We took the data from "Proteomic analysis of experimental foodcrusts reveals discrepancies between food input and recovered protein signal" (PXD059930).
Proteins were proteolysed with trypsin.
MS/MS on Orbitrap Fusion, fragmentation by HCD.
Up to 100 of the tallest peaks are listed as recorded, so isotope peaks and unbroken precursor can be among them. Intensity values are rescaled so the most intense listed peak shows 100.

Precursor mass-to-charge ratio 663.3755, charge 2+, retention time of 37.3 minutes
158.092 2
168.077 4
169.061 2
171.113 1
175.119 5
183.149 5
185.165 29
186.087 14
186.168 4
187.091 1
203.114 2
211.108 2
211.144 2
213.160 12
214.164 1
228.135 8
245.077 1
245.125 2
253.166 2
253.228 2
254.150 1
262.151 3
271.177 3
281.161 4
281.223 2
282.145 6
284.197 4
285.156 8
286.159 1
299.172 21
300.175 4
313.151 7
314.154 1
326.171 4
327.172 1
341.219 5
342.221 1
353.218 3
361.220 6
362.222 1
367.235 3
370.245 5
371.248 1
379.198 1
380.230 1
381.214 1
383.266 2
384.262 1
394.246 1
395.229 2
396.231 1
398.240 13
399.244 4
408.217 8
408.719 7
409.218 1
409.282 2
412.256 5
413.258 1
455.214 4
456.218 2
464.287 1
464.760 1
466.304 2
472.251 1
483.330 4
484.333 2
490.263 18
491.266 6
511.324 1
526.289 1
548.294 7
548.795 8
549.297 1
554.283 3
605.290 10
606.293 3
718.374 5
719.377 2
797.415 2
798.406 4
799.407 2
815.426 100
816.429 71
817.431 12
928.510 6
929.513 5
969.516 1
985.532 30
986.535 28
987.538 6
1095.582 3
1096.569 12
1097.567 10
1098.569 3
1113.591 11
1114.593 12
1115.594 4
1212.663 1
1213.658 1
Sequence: IVQGLPIDEVSR, probability 99%
Mods: none
Elemental formula: C58H100N16O19
Calculated mass: 1324.7351 Da
Error: +1.0 ppm
Matched intensity: 90%
Cleavages seen: 11 of 11
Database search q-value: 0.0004
Source protein: Malate dehydrogenase, cytoplasmic (NR1, Q9SML8)
Precursor neutral mass: 1324.736 Da
Stretches of unproven order: none
Fragment annotation: 175.119 = y1, 262.151 = y2, 361.220 = y3, 490.263 = y4, 605.290 = y5, 718.374 = y6, 815.426 = y7, 408.217 = y7^2, 928.510 = y8, 464.760 = y8^2, 985.532 = y9, 1113.591 = y10, 1212.663 = y11, 213.160 = b2, 341.219 = b3, 398.240 = b4, 511.324 = b5, 158.092 = y1-NH3, 245.125 = y2-NH3, 472.251 = y4-H2O, 797.415 = y7-H2O, 798.406 = y7-NH3, 1095.582 = y10-H2O, 1096.569 = y10-NH3, 548.294 = y10-H2O^2, 380.230 = b4-H2O, 381.214 = b4-NH3, 185.165 = a2, 370.245 = a4, 483.330 = a5, 171.113 = internal GL, 183.149 = internal LP-CO, 186.087 = internal QG, 211.144 = internal LP, 228.135 = internal VQ, 245.077 = internal DE, 285.156 = internal VQG, 299.172 = internal QGL, 326.171 = internal PID, 455.214 = internal PIDE, 554.283 = internal PIDEV, 186.168 = a2+i, 187.091 = internal QG+i, 214.164 = b2+i, 286.159 = internal VQG+i, 300.175 = internal QGL+i, 327.172 = internal PID+i, 342.221 = b3+i, 362.222 = y3+i, 371.248 = a4+i, 399.244 = b4+i, 408.719 = y7^2+i, 409.218 = y7^2+2i, 456.218 = internal PIDE+i, 484.333 = a5+i, 491.266 = y4+i, 548.795 = y10-H2O^2+i, 549.297 = y10-H2O^2+2i, 606.293 = y5+i, 719.377 = y6+i, 799.407 = y7-NH3+i, 816.429 = y7+i, 817.431 = y7+2i, 929.513 = y8+i, 986.535 = y9+i, 987.538 = y9+2i, 1097.567 = y10-NH3+i, 1098.569 = y10-NH3+2i, 1114.593 = y10+i, 1115.594 = y10+2i, 1213.658 = y11+i